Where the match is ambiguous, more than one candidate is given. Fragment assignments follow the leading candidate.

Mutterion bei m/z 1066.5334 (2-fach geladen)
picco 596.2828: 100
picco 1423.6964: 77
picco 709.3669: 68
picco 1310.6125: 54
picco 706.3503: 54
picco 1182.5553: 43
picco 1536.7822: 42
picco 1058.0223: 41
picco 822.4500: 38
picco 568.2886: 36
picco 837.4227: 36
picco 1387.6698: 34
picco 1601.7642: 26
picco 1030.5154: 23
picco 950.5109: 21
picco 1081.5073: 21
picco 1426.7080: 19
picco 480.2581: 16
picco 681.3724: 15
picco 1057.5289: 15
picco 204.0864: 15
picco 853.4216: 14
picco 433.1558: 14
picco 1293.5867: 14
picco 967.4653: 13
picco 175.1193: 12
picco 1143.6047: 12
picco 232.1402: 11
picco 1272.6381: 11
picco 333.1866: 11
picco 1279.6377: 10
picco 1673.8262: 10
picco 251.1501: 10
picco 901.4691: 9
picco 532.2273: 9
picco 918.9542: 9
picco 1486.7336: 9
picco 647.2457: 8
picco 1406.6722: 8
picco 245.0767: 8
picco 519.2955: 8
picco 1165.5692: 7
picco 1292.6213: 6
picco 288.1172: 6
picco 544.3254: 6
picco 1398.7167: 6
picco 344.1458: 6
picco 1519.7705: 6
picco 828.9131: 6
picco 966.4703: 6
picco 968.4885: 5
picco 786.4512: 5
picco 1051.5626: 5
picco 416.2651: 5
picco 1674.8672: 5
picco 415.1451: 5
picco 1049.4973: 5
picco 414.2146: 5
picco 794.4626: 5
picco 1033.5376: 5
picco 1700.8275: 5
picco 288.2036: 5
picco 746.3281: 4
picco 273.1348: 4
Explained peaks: y1 (175.1193), y2 (232.1402), y3 (333.1866), y4 (480.2581), y6 (706.3503), y7 (853.4216), y8 (967.4653), y9 (1081.5073), y10 (1182.5553), y11 (1310.6125), y12 (1423.6964), y13 (1536.7822), y14 (1673.8262), y14^2 (837.4227), y15^2 (918.9542), b5 (596.2828), b6 (709.3669), b7 (822.4500), b8 (950.5109), b9 (1051.5626), b11 (1279.6377), b12 (1426.7080), y11-NH3 (1293.5867), y12-NH3 (1406.6722), y14-NH3^2 (828.9131), b9-H2O (1033.5376), a5 (568.2886), a6 (681.3724), a12 (1398.7167), prec-H2O^2 (1057.5289), prec-NH3^2 (1058.0223), internal HL (251.1501), internal LYH (414.2146)
Best match: [Gln->pyro-Glu]-QALYHLLQTNNFPEFTGR (99%)
Modified residues: cyclisation to pyroglutamate on the N-terminus
Molecular formula: C98H142N26O28
Precursor error: +1.7 ppm
Bonds covered: 14 of 17
Taxon: Psylliodes chrysocephalus
Stretches of unproven order: Q1-L3, P13-E14
Further peaks fit a co-eluting peptide: STDEVDVDEIEDELQQLR, charge 2, m/z 1066.99; its peaks: y2 (288.2036), y3 (416.2651), b4 (433.1558), b5 (532.2273), y6 (786.4512), y7 (901.4691), y8 (1030.5154), y9 (1143.6047), y10 (1272.6381), y11 (1387.6698), y12 (1486.7336), y13 (1601.7642), y14 (1700.8275)

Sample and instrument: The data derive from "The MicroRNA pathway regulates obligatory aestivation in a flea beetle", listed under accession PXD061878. Organism of origin: Psylliodes chrysocephalus. Sample conditions: material: whole body, adult females (pool of 4). The protein sample was treated with trypsin for digestion. Fragmentation by HCD; spectra measured on Q Exactive.